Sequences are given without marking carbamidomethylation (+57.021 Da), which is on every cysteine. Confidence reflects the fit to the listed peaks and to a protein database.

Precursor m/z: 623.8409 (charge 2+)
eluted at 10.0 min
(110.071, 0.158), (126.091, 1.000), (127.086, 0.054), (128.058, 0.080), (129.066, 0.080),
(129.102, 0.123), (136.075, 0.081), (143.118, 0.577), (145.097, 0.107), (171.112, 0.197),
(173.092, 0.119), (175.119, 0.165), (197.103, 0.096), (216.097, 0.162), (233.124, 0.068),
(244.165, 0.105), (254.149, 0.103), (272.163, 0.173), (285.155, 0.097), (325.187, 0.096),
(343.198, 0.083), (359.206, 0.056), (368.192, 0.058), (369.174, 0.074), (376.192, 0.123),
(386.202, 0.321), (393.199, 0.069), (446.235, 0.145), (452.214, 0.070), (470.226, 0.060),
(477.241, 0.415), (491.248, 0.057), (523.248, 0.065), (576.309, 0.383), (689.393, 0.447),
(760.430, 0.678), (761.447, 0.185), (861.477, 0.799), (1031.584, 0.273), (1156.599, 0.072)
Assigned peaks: y(1) +R (175.119); y(4) +GGS (376.192); y(5) +T (477.241); y(6) +V (576.309); y(7) +L (689.393); y(8) +A (760.430); y(9) +T (861.477); y(10) +K(ac) (1031.584); b(2) +TN (216.097); b(3) +K(ac) (386.202); b(3)-H2O (368.192); b(3)-NH3 (369.174); b(4)-NH3 (470.226); TA-CO internal (145.097); TA internal (173.092); NK(ac) internal (285.155); K(ac)TA-H2O internal (325.187); K(ac)TA internal (343.198); imm K(ac)-NH3 (126.091); imm K(ac) (143.118)
Leading candidate: TNK(ac)TALVTGGSR
Match probability: 0.99
Mods: acetylation on K3; Elemental formula: C51H91N17O19; Intensity explained: 75%; Bonds covered: 8 of 11; From protein: 3-oxoacyl-[acyl-carrier protein] reductase (SCO6282, Q93S07); Protein's organism: Streptomyces coelicolor; Cleavage: one end was not made by the enzyme

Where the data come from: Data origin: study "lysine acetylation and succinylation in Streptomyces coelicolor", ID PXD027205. The origin of the sample is Streptomyces coelicolor. Conditions of this sample: strain: M145; material: mycelium cells; medium: TSB with 50 mM glucose; time: log phase, 2 days. The proteins had been digested by trypsin. Fragmentation by HCD; spectra measured on Q Exactive HF-X.